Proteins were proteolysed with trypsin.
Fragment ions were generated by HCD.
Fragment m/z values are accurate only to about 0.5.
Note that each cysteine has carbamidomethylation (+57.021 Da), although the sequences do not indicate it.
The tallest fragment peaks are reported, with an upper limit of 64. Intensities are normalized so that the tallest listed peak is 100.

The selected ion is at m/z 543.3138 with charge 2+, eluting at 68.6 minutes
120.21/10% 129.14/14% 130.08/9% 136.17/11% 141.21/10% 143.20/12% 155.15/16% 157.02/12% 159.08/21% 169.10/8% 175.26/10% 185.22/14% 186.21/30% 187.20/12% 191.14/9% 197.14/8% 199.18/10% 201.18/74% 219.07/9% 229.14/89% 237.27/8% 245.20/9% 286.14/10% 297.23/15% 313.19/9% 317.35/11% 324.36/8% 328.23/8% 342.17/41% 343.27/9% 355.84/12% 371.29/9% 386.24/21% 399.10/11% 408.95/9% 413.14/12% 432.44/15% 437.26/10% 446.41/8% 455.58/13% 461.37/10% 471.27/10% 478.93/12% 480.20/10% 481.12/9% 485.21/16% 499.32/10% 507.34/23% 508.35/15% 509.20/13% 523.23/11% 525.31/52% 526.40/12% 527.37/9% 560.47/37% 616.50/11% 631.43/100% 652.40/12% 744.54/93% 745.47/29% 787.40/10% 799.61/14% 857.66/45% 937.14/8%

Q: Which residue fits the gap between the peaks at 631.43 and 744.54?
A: The residue matching the gap of 113.11 is leucine or isoleucine (L/I), residue mass 113.08.

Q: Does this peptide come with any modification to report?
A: No, there is none to report.

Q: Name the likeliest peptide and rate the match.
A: DLILAGADAVK, 99%

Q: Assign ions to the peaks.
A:
- 631.43: y7
- 744.54: y8
- 229.14: b2
- 201.18: a2
- 857.66: y9
- 342.17: b3
- 560.47: y6
- 745.47: y8 13C
- 432.44: y4
- 129.14: y1-H2O
- 455.58: b4
- 317.35: y3
- 437.26: b4-H2O
- 324.36: b3-H2O

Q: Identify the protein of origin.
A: Inosine-5'-monophosphate dehydrogenase (guaB, Q9RT87), residues 301 to 311.

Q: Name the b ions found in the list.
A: b2, b3 and b4.

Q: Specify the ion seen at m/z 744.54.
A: m/z: 744.54 | Ion: y8 | Description: the last 8 residues (LAGADAVK), charge 1+